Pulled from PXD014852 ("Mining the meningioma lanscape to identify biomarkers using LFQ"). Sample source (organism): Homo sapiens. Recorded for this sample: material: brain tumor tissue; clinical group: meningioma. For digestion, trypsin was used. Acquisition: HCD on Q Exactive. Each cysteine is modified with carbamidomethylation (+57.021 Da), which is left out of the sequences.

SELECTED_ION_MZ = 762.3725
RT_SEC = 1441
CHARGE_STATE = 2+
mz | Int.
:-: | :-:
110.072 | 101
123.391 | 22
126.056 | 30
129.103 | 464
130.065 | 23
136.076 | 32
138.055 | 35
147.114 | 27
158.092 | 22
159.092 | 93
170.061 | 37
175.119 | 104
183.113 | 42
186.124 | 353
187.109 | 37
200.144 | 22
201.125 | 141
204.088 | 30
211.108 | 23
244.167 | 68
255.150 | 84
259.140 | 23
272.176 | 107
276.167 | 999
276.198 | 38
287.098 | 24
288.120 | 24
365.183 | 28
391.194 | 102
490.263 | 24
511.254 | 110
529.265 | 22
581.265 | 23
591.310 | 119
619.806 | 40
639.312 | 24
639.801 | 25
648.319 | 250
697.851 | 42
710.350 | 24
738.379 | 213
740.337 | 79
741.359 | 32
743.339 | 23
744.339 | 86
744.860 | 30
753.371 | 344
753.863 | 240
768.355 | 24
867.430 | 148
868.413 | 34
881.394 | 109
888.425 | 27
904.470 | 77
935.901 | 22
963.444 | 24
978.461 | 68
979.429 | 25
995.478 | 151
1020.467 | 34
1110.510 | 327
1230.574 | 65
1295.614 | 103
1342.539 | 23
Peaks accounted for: y1 (175.119) | y2 (276.167) | y3 (391.194) | y4 (490.263) | y5 (591.310) | y6 (738.379) | y7 (867.430) | y8 (995.478) | y9 (1110.510) | y10++ (619.806) | y11 (1295.614) | y11++ (648.319) | y12++ (697.851) | b5 (529.265) | y1-NH3 (158.092) | y2-NH3 (259.140) | y8-NH3 (978.461) | y11-NH3++ (639.801) | b2-H2O (211.108) | b5-H2O (511.254) | b6-H2O (639.312) | b7-H2O (768.355) | b11-H2O (1230.574) | a2 (201.125) | precursor-H2O++ (753.371) | precursor-NH3++ (753.863) | GK internal (186.124)
Matches:
1. EVGKDQEFTVDTR: near certain
Molecular formula: C64H102N18O25; Theoretical neutral mass: 1522.7264 Da; Intensity explained: 67%; Backbone bonds with an ion: 12 of 12; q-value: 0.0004; Source protein: Filamin-B (FLNB, O75369); Protein positions: 957-969; Taxon: Homo sapiens; Peptide ends: one end was not made by the enzyme; Stretches of unproven order: none